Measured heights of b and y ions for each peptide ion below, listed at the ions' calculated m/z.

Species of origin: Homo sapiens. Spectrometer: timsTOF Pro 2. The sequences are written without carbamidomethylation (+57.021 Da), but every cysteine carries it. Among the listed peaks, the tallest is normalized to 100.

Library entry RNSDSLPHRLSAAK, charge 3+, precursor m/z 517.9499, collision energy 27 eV
• 440.262 <52%> = y8++
• 454.223 <50%> = b8++
• 473.210 <46%> = b4
• 532.273 <60%> = b9++
• 540.320 <40%> = y10++
• 632.331 <100%> = b11++
• 641.349 <42%> = y12++
• 645.404 <25%> = y6
• 667.850 <41%> = b12++
• 673.326 <28%> = b6
• 703.368 <40%> = b13++
• 782.463 <31%> = y7
• 879.516 <40%> = y8

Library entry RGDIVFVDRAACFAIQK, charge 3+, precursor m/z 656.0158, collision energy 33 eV
• 275.171 <27%> = y2
• 329.157 <62%> = b3
• 451.740 <44%> = b8++
• 529.791 <34%> = b9++
• 532.787 <37%> = y9++
• 541.309 <30%> = b5
• 600.828 <31%> = b11++
• 680.843 <37%> = b12++
• 688.378 <52%> = b6
• 754.377 <27%> = b13++
• 766.392 <41%> = y6
• 787.446 <23%> = b7
• 789.896 <44%> = b14++
• 846.438 <100%> = b15++
• 902.473 <61%> = b8
• 905.469 <20%> = y16++
• 908.466 <29%> = y8
• 910.467 <42%> = b16++
• 1129.611 <10%> = b10

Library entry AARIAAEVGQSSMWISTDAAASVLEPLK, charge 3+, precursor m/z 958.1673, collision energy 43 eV
• 357.250 <93%> = y3
• 486.292 <19%> = y4
• 554.341 <68%> = b6
• 683.383 <67%> = b7
• 729.862 <60%> = b14++
• 782.452 <94%> = b8
• 785.477 <81%> = y7
• 800.933 <96%> = y15++
• 856.514 <75%> = y8
• 927.551 <64%> = y9
• 973.475 <100%> = b19++
• 998.588 <44%> = y10
• 1044.513 <75%> = b21++
• 1214.663 <63%> = y12
• 1258.626 <88%> = b25++
• 1272.636 <66%> = b13
• 1301.695 <47%> = y13
• 1414.779 <82%> = y14
• 1458.716 <20%> = b14

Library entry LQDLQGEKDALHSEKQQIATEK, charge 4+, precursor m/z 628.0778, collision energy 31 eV
• 242.150 <64%> = b2
• 357.177 <100%> = b3
• 448.240 <52%> = y4
• 470.261 <30%> = b4
• 473.272 <76%> = y8++
• 549.775 <68%> = b10++
• 561.324 <59%> = y5
• 581.309 <23%> = y10++
• 649.839 <78%> = y11++
• 689.383 <49%> = y6
• 718.362 <86%> = b13++
• 741.899 <64%> = y13++
• 799.413 <55%> = y14++
• 817.441 <38%> = y7
• 863.460 <23%> = y15++
• 927.981 <11%> = y16++
• 945.536 <42%> = y8
• 956.492 <76%> = y17++
• 1027.505 <26%> = b9
• 1067.050 <61%> = b19++
• 1161.611 <29%> = y10
• 1211.627 <22%> = b11
• 1298.670 <39%> = y11

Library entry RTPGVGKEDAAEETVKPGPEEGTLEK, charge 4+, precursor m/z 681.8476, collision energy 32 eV
• 276.155 <96%> = y2
• 389.239 <37%> = y3
• 413.233 <53%> = b8++
• 506.265 <13%> = b10++
• 511.299 <29%> = b5
• 528.764 <64%> = y10++
• 541.783 <64%> = b11++
• 568.320 <49%> = b6
• 592.812 <66%> = y11++
• 606.304 <59%> = b12++
• 696.415 <32%> = b7
• 721.350 <45%> = b14++
• 757.391 <54%> = y14++
• 770.884 <14%> = b15++
• 821.912 <67%> = y15++
• 825.458 <43%> = b8
• 834.931 <51%> = b16++
• 857.431 <53%> = y16++
• 892.949 <100%> = y17++
• 902.447 <40%> = y8
• 950.463 <55%> = y18++
• 959.468 <43%> = y9
• 1014.984 <43%> = y19++
• 1056.521 <29%> = y10

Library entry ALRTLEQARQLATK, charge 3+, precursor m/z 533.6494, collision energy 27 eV
• 458.272 <49%> = y8++
• 584.333 <39%> = b10++
• 640.875 <57%> = b11++
• 676.394 <100%> = b12++
• 684.404 <11%> = b6
• 726.918 <78%> = b13++
• 787.478 <66%> = y7

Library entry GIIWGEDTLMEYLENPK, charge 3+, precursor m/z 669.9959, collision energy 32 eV
• 244.166 <42%> = y2
• 284.197 <30%> = b3
• 358.208 <86%> = y3
• 487.251 <66%> = y4
• 512.244 <41%> = y8++
• 527.298 <33%> = b5
• 600.335 <65%> = y5
• 656.340 <6%> = b6
• 741.345 <35%> = y12++
• 763.398 <60%> = y6
• 771.367 <32%> = b7
• 862.895 <63%> = y14++
• 872.415 <29%> = b8
• 892.441 <66%> = y7
• 919.438 <24%> = y15++
• 985.499 <11%> = b9
• 1023.482 <100%> = y8
• 1116.539 <28%> = b10
• 1136.566 <25%> = y9
• 1237.613 <17%> = y10
• 1245.582 <21%> = b11
• 1408.645 <23%> = b12
• 1521.729 <8%> = b13

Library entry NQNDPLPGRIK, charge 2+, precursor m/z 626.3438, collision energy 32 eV
• 243.109 <100%> = b2
• 472.179 <34%> = b4
• 570.372 <60%> = y5
• 682.315 <82%> = b6
• 780.509 <83%> = y7
• 1009.579 <29%> = y9

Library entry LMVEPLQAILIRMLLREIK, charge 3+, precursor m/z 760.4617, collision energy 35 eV
• 245.132 <48%> = b2
• 260.197 <32%> = y2
• 344.200 <77%> = b3
• 473.243 <43%> = b4
• 642.913 <3%> = y10++
• 658.425 <16%> = y5
• 699.455 <38%> = y11++
• 799.003 <49%> = y13++
• 811.438 <8%> = b7
• 855.545 <28%> = y14++
• 882.475 <4%> = b8
• 904.071 <73%> = y15++
• 968.592 <43%> = y16++
• 1010.594 <30%> = b17++
• 1018.127 <100%> = y17++
• 1083.647 <15%> = y18++

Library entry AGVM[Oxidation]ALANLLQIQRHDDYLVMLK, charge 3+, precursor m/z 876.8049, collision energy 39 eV
• 375.170 <100%> = b4
• 446.207 <41%> = b5
• 559.291 <53%> = b6
• 630.328 <76%> = b7
• 645.337 <93%> = y10++
• 765.909 <96%> = y12++
• 766.453 <43%> = y6
• 970.539 <50%> = b10
• 1000.043 <56%> = y16++
• 1013.512 <28%> = b18++
• 1035.562 <58%> = y17++
• 1092.104 <58%> = y18++
• 1119.589 <58%> = b20++
• 1127.622 <50%> = y19++
• 1133.566 <51%> = y9
• 1185.109 <45%> = b21++
• 1201.140 <54%> = y20++
• 1279.185 <66%> = y22++

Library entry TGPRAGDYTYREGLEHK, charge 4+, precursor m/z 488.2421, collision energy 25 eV
• 284.172 <79%> = y2
• 413.214 <91%> = y3
• 516.267 <81%> = y8++
• 566.791 <66%> = y9++
• 648.323 <36%> = y10++
• 705.836 <100%> = y11++
• 712.831 <68%> = b13++
• 769.865 <29%> = y13++
• 818.379 <74%> = b8

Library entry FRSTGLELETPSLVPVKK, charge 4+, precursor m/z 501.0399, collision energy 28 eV
• 275.208 <42%> = y2
• 385.760 <23%> = y7++
• 434.287 <64%> = y8++
• 471.329 <43%> = y4
• 484.811 <57%> = y9++
• 549.278 <100%> = b5
• 549.332 <35%> = y10++
• 567.793 <31%> = b10++
• 570.397 <55%> = y5
• 605.874 <30%> = y11++
• 662.362 <44%> = b6
• 683.481 <27%> = y6
• 716.378 <21%> = b13++
• 770.513 <31%> = y7
• 791.405 <63%> = b7
• 867.566 <26%> = y8
• 904.489 <55%> = b8
• 968.614 <27%> = y9
• 1033.531 <21%> = b9
• 1134.579 <30%> = b10

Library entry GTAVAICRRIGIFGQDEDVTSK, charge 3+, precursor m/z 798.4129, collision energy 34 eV
• 234.145 <73%> = y2
• 329.182 <49%> = b4
• 434.261 <58%> = y4
• 678.330 <42%> = y6
• 858.454 <61%> = b16++
• 922.975 <56%> = b17++
• 980.489 <100%> = b18++
• 1030.023 <39%> = b19++

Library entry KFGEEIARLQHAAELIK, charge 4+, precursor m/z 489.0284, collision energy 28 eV
• 260.197 <7%> = y2
• 373.281 <29%> = y3
• 391.232 <90%> = y7++
• 455.261 <100%> = y8++
• 462.235 <44%> = b4
• 502.324 <12%> = y4
• 573.361 <56%> = y5
• 586.825 <78%> = b10++
• 591.277 <34%> = b5
• 625.372 <58%> = y11++
• 644.398 <88%> = y6
• 655.354 <72%> = b11++
• 681.914 <79%> = y12++
• 690.873 <52%> = b12++
• 704.361 <61%> = b6
• 726.391 <84%> = b13++
• 746.436 <48%> = y13++
• 781.457 <61%> = y7
• 790.913 <80%> = b14++
• 810.957 <52%> = y14++
• 839.468 <72%> = y15++
• 847.455 <58%> = b15++
• 1172.642 <31%> = b10